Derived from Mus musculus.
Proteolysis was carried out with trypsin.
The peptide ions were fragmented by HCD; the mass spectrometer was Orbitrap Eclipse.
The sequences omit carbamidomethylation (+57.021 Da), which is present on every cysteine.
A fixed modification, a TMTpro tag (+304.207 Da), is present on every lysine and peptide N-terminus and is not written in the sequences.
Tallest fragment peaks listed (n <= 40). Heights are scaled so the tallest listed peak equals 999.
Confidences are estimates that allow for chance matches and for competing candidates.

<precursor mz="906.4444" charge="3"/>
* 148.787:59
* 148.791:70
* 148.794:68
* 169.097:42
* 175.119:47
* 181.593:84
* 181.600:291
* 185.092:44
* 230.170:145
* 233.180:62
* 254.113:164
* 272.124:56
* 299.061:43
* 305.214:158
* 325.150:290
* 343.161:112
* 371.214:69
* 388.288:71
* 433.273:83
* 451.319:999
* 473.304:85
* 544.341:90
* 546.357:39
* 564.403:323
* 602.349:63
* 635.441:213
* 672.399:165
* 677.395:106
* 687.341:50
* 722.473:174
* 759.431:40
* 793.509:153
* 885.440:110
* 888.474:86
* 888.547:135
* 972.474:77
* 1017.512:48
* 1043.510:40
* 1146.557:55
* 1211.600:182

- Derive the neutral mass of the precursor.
  It comes to 2716.311 Da, via (m/z − 1.00728) × 3.

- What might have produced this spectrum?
  PAAQSEEETATSPAASPTPQSAER
P(correct): 0.99
Lower-ranked matches: -

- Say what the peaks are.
  y_1 at 175.119, y_6 at 687.341, y_8 at 885.440, y_9 at 972.474, y_10 at 1043.510, y_12 at 1211.600, b_2 at 473.304, b_3 at 544.341, b_4 at 672.399, b_5 at 759.431, b_6 at 888.474, b_7 at 1017.512, b_8 at 1146.557, intact tag at 305.214

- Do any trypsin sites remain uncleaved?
  There are none.

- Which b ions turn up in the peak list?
  b2, b3, b4, b5, b6, b7 and b8.

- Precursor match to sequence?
  By calculation the m/z is 906.4444, which means an error of 0.0 ppm.

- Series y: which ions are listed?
  y1, y6, y8, y9, y10 and y12.